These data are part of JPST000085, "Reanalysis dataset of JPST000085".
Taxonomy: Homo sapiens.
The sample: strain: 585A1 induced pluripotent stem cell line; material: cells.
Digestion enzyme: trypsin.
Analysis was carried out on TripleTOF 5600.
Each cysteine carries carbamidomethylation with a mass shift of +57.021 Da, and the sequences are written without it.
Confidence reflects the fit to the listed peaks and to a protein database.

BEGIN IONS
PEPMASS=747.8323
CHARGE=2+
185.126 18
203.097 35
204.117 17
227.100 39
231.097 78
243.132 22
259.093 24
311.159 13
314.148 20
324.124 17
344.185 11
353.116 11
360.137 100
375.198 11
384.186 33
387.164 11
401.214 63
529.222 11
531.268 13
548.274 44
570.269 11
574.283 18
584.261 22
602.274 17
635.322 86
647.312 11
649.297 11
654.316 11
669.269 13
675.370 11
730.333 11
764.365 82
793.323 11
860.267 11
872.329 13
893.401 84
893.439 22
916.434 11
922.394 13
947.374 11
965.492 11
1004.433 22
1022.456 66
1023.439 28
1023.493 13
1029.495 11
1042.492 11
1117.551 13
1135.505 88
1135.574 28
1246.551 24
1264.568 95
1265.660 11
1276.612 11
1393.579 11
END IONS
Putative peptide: TEELEEESFPER
ID confidence: 99%
Also possible: none found
Order not fixed by the main ion series: T1-E2, P10-R12
Ion assignments: 227.100: internal PE; 231.097: b2; 243.132: internal EL; 259.093: internal EE; 360.137: b3; 384.186: y3-NH3; 401.214: y3; 548.274: y4; 584.261: b5-H2O; 602.274: b5; 635.322: y5; 764.365: y6; 893.401: y7; 947.374: b8; 1004.433: y8-H2O; 1022.456: y8; 1135.505: y9; 1246.551: y10-H2O; 1264.568: y10